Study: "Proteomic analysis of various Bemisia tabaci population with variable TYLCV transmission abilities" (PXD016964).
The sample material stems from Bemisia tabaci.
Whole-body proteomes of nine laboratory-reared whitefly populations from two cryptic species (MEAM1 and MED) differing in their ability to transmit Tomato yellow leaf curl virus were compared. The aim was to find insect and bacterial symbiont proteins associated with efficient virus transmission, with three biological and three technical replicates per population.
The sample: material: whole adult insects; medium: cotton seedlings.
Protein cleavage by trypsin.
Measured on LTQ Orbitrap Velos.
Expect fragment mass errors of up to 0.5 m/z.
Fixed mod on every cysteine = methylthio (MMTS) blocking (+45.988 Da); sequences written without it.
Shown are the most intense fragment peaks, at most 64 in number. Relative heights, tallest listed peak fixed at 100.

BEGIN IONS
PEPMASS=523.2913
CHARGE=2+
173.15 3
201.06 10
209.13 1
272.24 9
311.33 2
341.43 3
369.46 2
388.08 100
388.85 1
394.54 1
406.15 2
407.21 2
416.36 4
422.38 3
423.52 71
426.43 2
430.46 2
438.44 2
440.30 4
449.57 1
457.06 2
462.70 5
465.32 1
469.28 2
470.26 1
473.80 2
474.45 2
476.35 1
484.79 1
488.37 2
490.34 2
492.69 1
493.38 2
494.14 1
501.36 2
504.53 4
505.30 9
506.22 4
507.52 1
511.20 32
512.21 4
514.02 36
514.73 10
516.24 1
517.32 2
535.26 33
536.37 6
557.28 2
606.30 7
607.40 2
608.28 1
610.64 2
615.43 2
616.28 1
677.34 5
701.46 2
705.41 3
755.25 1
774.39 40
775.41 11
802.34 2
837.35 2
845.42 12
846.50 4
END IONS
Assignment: AEAPAAPPPPK
How sure: highly likely
PTMs: none
Elemental formula: C48H76N12O14
Mass error: +7.3 ppm
Share of listed intensity explained: 79%
Backbone bonds with an ion: 6 of 10
From protein: Lipoyl-binding domain-containing protein (BEMITA_LOCUS12529, A0A9P0AL92)
Position in protein: 167-177
Organism: Bemisia tabaci
Measured neutral mass: 1044.568 Da
Residues whose order the peaks leave open: A1-E2, P4-A5, P10-K11
Annotation:
ion	m/z
a2	173.15
b2	201.06
b3	272.24
y8++	388.08
y9++	423.52
b5	440.30
b6	511.20
b6 iso1	512.21
p-H2O++	514.02
y5-H2O	517.32
y5	535.26
y5 iso1	536.37
y6	606.30
y6 iso1	607.40
b8	705.41
y8	774.39
y8 iso1	775.41
b9	802.34
y9	845.42
y9 iso1	846.50